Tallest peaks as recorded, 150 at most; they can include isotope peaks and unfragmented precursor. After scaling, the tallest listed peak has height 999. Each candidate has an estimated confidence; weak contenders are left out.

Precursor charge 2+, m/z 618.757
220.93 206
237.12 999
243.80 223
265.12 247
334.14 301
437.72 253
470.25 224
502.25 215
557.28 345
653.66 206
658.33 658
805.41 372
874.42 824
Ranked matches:
#1 TYS[+79.9663]FTSAMSR[+6.0201] | very high
Chemical formula: C43[13C]6H76N13O20PS; Theoretical neutral mass: 1235.4989 Da; Intensity explained: 76%; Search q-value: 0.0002; Source protein: Ral GTPase-activating protein subunit alpha-2 (RALGAPA2, Q2PPJ7); Position in protein: 484-493; Organism: Homo sapiens; Neutral mass: 1235.499 Da
Peak assignments:
m/z 470.25: y4
m/z 557.28: y5
m/z 658.33: y6
m/z 265.12: b2
m/z 874.42: y8-H3PO4
m/z 437.72: y8-H3PO4²⁺
m/z 334.14: b3-H3PO4
m/z 237.12: a2

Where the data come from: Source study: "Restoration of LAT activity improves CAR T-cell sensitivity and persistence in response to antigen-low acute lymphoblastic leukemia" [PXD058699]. Organism: Homo sapiens. Proteins were proteolysed with trypsin. Data acquired on Q Exactive HF-X. Multiply charged fragments may be listed at their singly charged m/z, since the data were charge-deconvoluted.